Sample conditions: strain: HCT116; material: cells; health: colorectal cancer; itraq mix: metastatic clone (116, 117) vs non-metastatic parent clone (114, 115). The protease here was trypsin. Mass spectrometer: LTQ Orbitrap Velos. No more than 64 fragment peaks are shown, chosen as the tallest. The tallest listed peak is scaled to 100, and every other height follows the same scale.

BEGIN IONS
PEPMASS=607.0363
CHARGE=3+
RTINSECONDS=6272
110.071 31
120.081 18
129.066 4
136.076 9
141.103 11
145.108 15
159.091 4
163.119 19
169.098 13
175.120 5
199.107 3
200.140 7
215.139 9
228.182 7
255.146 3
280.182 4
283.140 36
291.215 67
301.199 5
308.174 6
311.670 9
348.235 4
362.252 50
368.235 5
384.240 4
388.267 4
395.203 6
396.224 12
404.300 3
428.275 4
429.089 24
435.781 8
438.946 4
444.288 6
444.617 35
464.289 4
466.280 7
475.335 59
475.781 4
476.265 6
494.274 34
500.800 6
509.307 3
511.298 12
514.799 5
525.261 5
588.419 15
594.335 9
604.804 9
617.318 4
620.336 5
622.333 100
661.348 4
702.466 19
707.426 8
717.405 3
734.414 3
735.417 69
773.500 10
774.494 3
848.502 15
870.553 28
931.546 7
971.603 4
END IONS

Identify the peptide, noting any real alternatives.
#1 (+144.10)-YSVQLLTPANLLAK(+144.10)	99%

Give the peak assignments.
{"y1": 291.215, "y2": 362.252, "y3": 475.335, "y4": 588.419, "y5": 702.466, "y6": 773.500, "y7": 870.553, "y7 2+": 435.781, "y8": 971.603, "b1": 308.174, "b2": 395.203, "b3": 494.274, "b4": 622.333, "b5": 735.417, "b6": 848.502, "b3-H2O": 476.265, "b5-H2O": 717.405, "b7-H2O": 931.546, "a3": 466.280, "a4": 594.335, "a5": 707.426, "int PA-CO": 141.103, "int PA": 169.098, "int TP": 199.107, "int LT": 215.139, "int PAN": 283.140, "int PANL": 396.224, "int PANLL": 509.307, "immonium Y": 136.076, "whole tag": 145.108}

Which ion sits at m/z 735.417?
The peak at m/z 735.417 is assigned to b5, which represents the first 5 residues (YSVQL), charge 1+.